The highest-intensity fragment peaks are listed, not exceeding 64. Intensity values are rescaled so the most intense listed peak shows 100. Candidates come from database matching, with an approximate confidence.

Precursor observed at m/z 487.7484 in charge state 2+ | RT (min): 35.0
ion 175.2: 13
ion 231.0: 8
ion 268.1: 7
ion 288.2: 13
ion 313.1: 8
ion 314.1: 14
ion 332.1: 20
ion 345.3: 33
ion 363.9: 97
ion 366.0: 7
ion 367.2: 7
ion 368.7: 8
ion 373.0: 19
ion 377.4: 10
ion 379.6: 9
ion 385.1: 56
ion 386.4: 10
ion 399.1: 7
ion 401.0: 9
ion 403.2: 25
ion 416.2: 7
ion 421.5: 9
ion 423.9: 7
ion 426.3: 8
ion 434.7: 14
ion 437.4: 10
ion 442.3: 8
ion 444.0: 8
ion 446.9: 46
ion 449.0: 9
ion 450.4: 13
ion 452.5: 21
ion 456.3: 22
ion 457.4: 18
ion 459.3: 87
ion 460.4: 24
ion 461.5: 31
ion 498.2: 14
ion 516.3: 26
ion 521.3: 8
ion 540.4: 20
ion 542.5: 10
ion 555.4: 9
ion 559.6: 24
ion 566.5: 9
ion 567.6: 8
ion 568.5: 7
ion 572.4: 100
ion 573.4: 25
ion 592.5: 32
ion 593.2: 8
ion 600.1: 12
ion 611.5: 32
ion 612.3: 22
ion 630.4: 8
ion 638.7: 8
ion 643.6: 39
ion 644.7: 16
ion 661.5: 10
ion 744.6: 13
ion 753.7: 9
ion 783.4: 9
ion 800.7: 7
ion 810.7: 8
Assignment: DDTALNGIR
Estimated probability: 0.99
Modifications: none; Elemental formula: C39H67N13O16; Monoisotopic mass: 973.4829 Da; Mass error: -0.6 ppm; Intensity explained: 48%; Bond coverage: 7 of 8; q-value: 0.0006; Protein: Vitelline membrane outer layer protein 1 (VMO1, P41366); Protein positions: 66-74; Organism: Gallus gallus
Fragment ions:
ion 175.2: 13 "y1"
ion 231.0: 8 "b2"
ion 268.1: 7 "n/a"
ion 288.2: 13 "y2"
ion 313.1: 8 "n/a"
ion 314.1: 14 "b3-H2O"
ion 332.1: 20 "b3"
ion 345.3: 33 "y3"
ion 363.9: 97 "n/a"
ion 366.0: 7 "n/a"
ion 367.2: 7 "n/a"
ion 368.7: 8 "n/a"
ion 373.0: 19 "y7++"
ion 377.4: 10 "n/a"
ion 379.6: 9 "n/a"
ion 385.1: 56 "b4-H2O"
ion 386.4: 10 "n/a"
ion 399.1: 7 "n/a"
ion 401.0: 9 "n/a"
ion 403.2: 25 "b4"
ion 416.2: 7 "n/a"
ion 421.5: 9 "n/a"
ion 423.9: 7 "n/a"
ion 426.3: 8 "n/a"
ion 434.7: 14 "n/a"
ion 437.4: 10 "n/a"
ion 442.3: 8 "y4-NH3"
ion 444.0: 8 "n/a"
ion 446.9: 46 "n/a"
ion 449.0: 9 "n/a"
ion 450.4: 13 "n/a"
ion 452.5: 21 "n/a"
ion 456.3: 22 "n/a"
ion 457.4: 18 "n/a"
ion 459.3: 87 "y4"
ion 460.4: 24 "y4 isotope"
ion 461.5: 31 "n/a"
ion 498.2: 14 "b5-H2O"
ion 516.3: 26 "b5"
ion 521.3: 8 "n/a"
ion 540.4: 20 "n/a"
ion 542.5: 10 "n/a"
ion 555.4: 9 "n/a"
ion 559.6: 24 "n/a"
ion 566.5: 9 "n/a"
ion 567.6: 8 "n/a"
ion 568.5: 7 "n/a"
ion 572.4: 100 "y5"
ion 573.4: 25 "y5 isotope"
ion 592.5: 32 "n/a"
ion 593.2: 8 "n/a"
ion 600.1: 12 "n/a"
ion 611.5: 32 "n/a"
ion 612.3: 22 "b6-H2O"
ion 630.4: 8 "b6"
ion 638.7: 8 "n/a"
ion 643.6: 39 "y6"
ion 644.7: 16 "y6 isotope"
ion 661.5: 10 "n/a"
ion 744.6: 13 "n/a"
ion 753.7: 9 "n/a"
ion 783.4: 9 "b8-NH3"
ion 800.7: 7 "n/a"
ion 810.7: 8 "n/a"

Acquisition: Sample: Gallus gallus. Conditions of this sample: strain: Lohmann Tradition laying hens; material: egg vitelline membrane; time: 28 days storage; treatment: storage at 4 °C. For digestion, trypsin was used. Analysis was carried out on LTQ Orbitrap Velos. Fragment m/z values are accurate only to about 0.5.